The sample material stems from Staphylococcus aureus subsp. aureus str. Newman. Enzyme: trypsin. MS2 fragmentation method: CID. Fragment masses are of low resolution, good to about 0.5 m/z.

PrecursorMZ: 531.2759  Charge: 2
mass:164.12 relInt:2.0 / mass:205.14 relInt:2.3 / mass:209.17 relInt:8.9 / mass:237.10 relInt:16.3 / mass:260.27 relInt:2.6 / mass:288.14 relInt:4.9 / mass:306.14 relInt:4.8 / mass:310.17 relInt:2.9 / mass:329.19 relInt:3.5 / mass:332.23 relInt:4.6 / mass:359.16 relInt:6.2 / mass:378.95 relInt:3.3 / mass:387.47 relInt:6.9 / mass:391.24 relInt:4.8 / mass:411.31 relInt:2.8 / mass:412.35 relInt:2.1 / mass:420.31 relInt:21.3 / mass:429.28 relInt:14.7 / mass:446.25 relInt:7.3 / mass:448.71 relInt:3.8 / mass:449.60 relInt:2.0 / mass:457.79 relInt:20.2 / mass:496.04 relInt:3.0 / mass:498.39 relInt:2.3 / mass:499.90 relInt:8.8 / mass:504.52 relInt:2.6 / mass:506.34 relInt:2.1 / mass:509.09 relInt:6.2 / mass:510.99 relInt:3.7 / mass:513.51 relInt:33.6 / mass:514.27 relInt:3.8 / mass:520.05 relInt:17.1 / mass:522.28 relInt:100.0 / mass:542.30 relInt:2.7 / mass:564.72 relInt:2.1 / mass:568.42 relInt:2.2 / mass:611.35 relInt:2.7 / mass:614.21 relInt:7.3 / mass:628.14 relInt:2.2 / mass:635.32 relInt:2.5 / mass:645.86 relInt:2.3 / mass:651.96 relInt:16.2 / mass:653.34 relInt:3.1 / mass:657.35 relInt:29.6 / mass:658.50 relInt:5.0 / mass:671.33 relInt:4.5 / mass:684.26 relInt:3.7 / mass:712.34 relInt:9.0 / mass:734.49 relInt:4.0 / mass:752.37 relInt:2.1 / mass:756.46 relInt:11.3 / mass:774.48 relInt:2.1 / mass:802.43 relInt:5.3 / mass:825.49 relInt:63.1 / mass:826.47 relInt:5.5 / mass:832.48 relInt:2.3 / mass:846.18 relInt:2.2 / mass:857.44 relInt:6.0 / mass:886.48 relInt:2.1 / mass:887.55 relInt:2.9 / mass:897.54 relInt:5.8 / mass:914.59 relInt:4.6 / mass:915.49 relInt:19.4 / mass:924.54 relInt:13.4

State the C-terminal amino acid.
K (lysine).

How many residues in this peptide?
Length: 9 residues.

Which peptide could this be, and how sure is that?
{"FGTVHEMIK": "99%"}

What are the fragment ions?
b2 (205.14) | y2 (260.27) | b3-H2O (288.14) | b3 (306.14) | y3 (391.24) | y7-H2O(2+) (420.31) | y7(2+) (429.28) | y8(2+) (457.79) | prec-H2O(2+) (522.28) | b5 (542.30) | b6-H2O (653.34) | y5 (657.35) | y5 M+1 (658.50) | b6 (671.33) | y6 (756.46) | b7 (802.43) | y7 (857.44) | y8 (914.59) | b8 (915.49)

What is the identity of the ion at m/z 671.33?
You are looking at b6 at m/z 671.33, which corresponds to the first 6 residues (FGTVHE), charge 1+.

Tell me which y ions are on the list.
y2, y3, y5, y6, y7 and y8.

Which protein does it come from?
Serine protease HtrA-like (NWMN_1621, A0A0H3K902), residues 82 to 90.

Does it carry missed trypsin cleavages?
None were missed.